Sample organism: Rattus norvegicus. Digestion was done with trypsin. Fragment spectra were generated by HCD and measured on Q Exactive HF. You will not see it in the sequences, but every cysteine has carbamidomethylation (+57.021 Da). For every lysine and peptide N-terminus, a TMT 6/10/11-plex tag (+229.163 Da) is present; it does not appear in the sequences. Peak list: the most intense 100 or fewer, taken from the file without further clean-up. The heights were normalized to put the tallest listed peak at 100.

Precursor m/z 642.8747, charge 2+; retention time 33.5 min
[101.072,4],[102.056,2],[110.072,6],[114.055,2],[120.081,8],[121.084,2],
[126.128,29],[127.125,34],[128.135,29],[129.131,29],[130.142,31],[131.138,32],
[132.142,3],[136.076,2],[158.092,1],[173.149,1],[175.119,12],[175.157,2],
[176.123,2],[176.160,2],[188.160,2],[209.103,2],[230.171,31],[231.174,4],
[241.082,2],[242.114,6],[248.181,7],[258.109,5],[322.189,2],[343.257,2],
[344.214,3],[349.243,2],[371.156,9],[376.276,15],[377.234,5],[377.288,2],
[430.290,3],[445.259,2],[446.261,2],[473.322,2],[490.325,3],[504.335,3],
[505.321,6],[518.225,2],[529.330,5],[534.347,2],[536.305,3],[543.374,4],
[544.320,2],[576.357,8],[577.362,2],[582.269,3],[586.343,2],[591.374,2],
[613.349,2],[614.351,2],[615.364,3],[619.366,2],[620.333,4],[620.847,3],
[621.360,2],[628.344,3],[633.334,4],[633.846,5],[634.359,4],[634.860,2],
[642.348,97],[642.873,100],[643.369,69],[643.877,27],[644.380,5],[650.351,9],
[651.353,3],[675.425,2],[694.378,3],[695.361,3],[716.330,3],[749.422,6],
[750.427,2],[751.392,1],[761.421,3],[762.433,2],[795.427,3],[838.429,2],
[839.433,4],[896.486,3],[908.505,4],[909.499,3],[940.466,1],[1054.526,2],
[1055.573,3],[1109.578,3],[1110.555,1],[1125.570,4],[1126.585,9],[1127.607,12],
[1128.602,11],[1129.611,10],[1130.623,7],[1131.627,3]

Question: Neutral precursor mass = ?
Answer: By the relation M = (m/z − 1.00728) × 2, M is 1283.735 Da.

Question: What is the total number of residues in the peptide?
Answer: It has 7 residues.

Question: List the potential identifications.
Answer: FLTCGTK
Estimated confidence: 0.99

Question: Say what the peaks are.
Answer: 120.081 immonium F, 121.084 immonium F 13C, 126.128 reporter, 127.125 reporter, 128.135 reporter, 129.131 reporter, 130.142 reporter, 131.138 reporter, 132.142 reporter 13C, 230.171 cleaved tag, 231.174 cleaved tag 13C, 349.243 a1, 376.276 y1, 377.234 b1, 490.325 b2, 534.347 y3, 591.374 b3, 634.359 precursor-NH3^2, 634.860 precursor-NH3^2 13C, 642.873 precursor^2, 643.369 precursor^2 13C, 643.877 precursor^2 13C2, 644.380 precursor^2 13C3, 694.378 y4, 751.392 b4, 795.427 y5, 908.505 y6

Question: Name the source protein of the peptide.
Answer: Phosphatidylinositol 4-phosphate 3-kinase C2 domain-containing subunit alpha (Pik3c2a, D3ZTF6), residues 802 to 808.

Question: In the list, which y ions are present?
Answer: y1, y3, y4, y5 and y6.